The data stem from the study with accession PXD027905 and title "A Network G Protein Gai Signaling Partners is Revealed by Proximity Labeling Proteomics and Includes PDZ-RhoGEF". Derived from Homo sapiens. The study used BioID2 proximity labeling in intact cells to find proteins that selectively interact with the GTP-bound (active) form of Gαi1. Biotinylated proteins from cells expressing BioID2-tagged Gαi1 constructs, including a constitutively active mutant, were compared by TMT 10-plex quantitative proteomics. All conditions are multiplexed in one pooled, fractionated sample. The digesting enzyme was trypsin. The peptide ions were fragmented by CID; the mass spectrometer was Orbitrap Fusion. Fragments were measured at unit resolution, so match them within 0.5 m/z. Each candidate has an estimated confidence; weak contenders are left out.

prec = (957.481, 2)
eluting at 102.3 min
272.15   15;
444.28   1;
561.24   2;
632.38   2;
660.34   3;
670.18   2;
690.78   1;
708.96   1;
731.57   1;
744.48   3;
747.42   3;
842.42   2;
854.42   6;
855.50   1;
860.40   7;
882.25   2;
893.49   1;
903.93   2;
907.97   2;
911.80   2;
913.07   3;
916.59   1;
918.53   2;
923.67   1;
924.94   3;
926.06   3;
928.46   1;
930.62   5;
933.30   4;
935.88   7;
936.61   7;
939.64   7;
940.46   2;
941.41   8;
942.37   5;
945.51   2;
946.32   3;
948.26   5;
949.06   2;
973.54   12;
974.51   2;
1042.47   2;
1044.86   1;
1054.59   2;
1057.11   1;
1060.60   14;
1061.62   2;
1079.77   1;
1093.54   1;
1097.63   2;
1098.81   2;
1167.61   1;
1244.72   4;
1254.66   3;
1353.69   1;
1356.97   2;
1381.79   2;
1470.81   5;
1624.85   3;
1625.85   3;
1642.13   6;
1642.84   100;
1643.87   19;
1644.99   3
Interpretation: (+229.16)-GNC(+57.02)VSLLSPSPEGDPR (secure, 99%)
Mods: a TMT 6/10/11-plex tag on the N-terminus and carbamidomethylation on C3 | Monoisotopic mass: 1912.9516 Da | Matched intensity: 68% | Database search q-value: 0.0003 | Protein: Endoglin (ENG, P17813) | Species: Homo sapiens | Stretches of unproven order: G1-C3, P9-S10, P11-E12, G13-D14, P15-R16
Labelled peaks: 272.15 y2 | 444.28 y4 | 854.42 y8 | 941.41 y9 | 1054.59 y10 | 1254.66 y12 | 561.24 b3 | 660.34 b4 | 747.42 b5 | 860.40 b6 | 973.54 b7 | 1060.60 b8 | 1244.72 b10 | 1470.81 b12 | 1642.84 b14 | 842.42 b6-18 | 1042.47 b8-18 | 1624.85 b14-18 | 855.50 y8 M+1 | 942.37 y9 M+1 | 974.51 b7 M+1 | 1061.62 b8 M+1 | 1643.87 b14 M+1